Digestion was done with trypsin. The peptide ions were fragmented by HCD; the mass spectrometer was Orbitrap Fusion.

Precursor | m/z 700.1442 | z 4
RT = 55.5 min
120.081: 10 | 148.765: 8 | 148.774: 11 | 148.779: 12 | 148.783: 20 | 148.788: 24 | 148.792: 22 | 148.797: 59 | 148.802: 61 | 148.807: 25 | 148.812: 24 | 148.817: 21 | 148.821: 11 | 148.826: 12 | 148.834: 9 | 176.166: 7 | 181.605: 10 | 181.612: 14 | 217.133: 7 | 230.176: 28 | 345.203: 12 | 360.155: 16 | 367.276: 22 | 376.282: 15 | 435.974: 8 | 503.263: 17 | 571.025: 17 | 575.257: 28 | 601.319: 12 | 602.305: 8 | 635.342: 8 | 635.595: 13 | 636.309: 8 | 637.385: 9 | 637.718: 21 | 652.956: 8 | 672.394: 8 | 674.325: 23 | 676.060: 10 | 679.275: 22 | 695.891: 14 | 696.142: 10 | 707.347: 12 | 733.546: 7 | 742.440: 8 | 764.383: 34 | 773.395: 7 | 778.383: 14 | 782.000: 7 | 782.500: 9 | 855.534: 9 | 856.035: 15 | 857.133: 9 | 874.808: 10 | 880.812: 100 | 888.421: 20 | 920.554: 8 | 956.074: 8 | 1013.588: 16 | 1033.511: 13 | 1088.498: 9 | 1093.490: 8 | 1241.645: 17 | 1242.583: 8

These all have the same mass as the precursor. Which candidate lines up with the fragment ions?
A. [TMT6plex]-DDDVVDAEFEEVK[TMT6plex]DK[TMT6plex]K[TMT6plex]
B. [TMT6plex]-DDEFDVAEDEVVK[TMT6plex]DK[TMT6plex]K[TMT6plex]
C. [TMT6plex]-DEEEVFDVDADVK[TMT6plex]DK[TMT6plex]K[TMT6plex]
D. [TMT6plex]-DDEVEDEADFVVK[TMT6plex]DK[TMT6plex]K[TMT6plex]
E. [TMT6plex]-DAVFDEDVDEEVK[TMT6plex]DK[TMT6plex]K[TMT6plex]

Candidate A: [TMT6plex]-DDDVVDAEFEEVK[TMT6plex]DK[TMT6plex]K[TMT6plex]. How many b and y ions match? 13 for A, 5 for B, 6 for C, 5 for D and 6 for E.

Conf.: 0.99
What each peak is:
120.081 immonium F
345.203 b1
367.276 y2^2+
376.282 y1
575.257 b3
637.385 y10^3+
652.956 y5^2+
674.325 b4
695.891 precursor-NH3^4+
696.142 precursor-NH3^4+ 13C
733.546 y2
773.395 b5
782.000 y7^2+
782.500 y7^2+ 13C
855.534 y8^2+
856.035 y8^2+ 13C
888.421 b6
1088.498 b8